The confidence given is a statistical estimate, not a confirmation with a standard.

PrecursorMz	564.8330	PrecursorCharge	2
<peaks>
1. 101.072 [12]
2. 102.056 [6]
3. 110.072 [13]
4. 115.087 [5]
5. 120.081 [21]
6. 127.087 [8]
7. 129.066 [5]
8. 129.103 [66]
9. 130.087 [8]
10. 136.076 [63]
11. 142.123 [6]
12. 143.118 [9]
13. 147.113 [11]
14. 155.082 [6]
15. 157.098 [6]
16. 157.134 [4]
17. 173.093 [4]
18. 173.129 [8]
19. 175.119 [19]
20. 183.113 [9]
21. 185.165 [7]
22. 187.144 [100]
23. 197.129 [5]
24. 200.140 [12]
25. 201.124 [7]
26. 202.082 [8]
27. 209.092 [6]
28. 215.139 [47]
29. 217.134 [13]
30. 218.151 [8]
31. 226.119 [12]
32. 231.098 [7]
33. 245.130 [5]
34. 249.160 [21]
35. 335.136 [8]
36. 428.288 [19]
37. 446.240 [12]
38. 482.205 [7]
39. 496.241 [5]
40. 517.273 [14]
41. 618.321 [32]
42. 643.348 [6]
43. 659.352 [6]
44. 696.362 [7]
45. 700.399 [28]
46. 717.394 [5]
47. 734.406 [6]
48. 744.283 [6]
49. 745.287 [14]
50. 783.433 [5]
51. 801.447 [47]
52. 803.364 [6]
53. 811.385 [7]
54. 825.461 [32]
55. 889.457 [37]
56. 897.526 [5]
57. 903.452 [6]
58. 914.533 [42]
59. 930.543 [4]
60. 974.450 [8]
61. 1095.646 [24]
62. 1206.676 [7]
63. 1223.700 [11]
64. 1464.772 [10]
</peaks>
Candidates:
* TIITGTNPLAK | 99%
Modified residues: none | Elemental formula: C50H89N13O16 | Theoretical neutral mass: 1127.6550 Da | Precursor mass error: -3.2 ppm | Precursor neutral mass: 1127.651 Da | Residues the ladder does not order: T1-I2, G5-N7, P8-L9
Peaks accounted for: 129.10 (y1-H2O) | 130.09 (y1-NH3) | 147.11 (y1) | 187.14 (a2) | 197.13 (b2-H2O) | 200.14 (y2-H2O) | 201.12 (y2-NH3) | 215.14 (b2) | 218.15 (y2) | 428.29 (y4) | 700.40 (y7) | 783.43 (y8-H2O) | 801.45 (y8) | 914.53 (y9)

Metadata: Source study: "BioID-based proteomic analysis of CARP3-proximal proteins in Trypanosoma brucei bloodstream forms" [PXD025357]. Sampled organism(s): Trypanosoma brucei. Experimental condition: material: cells; time: bloodstream form. The proteins underwent trypsin digestion. The instrument in this experiment was Q Exactive. The software merged each recognised isotope cluster into one peak at charge 1.